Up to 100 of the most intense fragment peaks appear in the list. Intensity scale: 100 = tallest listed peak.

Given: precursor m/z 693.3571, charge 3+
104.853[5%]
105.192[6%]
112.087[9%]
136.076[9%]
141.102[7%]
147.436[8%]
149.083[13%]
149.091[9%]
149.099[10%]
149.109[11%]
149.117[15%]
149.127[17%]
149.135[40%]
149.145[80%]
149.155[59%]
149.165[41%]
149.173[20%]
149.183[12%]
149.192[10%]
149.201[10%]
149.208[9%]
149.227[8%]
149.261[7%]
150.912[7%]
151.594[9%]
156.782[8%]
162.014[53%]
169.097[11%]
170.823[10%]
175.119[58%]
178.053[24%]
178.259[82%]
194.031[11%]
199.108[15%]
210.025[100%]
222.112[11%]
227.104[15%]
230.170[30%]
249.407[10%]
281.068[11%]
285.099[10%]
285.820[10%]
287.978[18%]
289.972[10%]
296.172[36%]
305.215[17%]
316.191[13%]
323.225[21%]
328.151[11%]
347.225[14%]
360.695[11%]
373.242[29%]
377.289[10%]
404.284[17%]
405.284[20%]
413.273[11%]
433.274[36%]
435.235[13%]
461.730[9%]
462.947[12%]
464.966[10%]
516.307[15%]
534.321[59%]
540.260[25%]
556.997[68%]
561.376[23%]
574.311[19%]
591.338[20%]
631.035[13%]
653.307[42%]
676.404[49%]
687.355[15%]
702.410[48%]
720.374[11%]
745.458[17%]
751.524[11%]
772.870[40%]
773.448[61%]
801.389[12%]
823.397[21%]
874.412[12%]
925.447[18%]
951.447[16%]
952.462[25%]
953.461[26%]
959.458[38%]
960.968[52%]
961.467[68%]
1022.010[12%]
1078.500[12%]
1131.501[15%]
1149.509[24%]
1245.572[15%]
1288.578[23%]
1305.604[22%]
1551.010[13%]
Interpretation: (tmtpro)-QTPAAPETEEEPYRR (0.99)
PTMs: a TMTpro tag on the N-terminus
Elemental formula: C83[13C]7H141N23[15N]2O31
Mass error: +4.5 ppm
Explained intensity: 29%
Bond coverage: 8 of 14
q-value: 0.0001
Source protein: Metaxin-1 (Mtx1, P47802)
Protein positions: 254-268
Species: Mus musculus
Neutral mass: 2077.049 Da
Residues the ladder does not order: P3-A4, P6-E7, T8-E10, P12-R14
Peak identities: 773.45 = b5, 534.32 = b2, 175.12 = y1, 702.41 = b4, 653.31 = y10(2+), 772.87 = y13(2+), 296.17 = y4(2+), 433.27 = b1, 540.26 = y8(2+), 1288.58 = y10-NH3, 1305.60 = y10, 823.40 = y14(2+), 591.34 = y4, 574.31 = y4-NH3, 745.46 = a5, 305.22 = whole tag, 687.36 = precursor-H2O(3+), 516.31 = b2-H2O, 720.37 = y5, 328.15 = internal PET, 360.70 = y5(2+), 136.08 = immonium Y, 112.09 = immonium R-NH3

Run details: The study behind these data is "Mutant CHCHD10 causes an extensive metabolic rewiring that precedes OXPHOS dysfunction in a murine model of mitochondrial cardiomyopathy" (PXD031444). Sample origin: Mus musculus. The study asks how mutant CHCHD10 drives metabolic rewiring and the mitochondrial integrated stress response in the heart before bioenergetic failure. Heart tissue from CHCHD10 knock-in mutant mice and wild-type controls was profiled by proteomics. Experimental condition: material: heart. Digest: trypsin. Tandem mass spectra were obtained on Orbitrap Fusion Lumos by means of HCD fragmentation.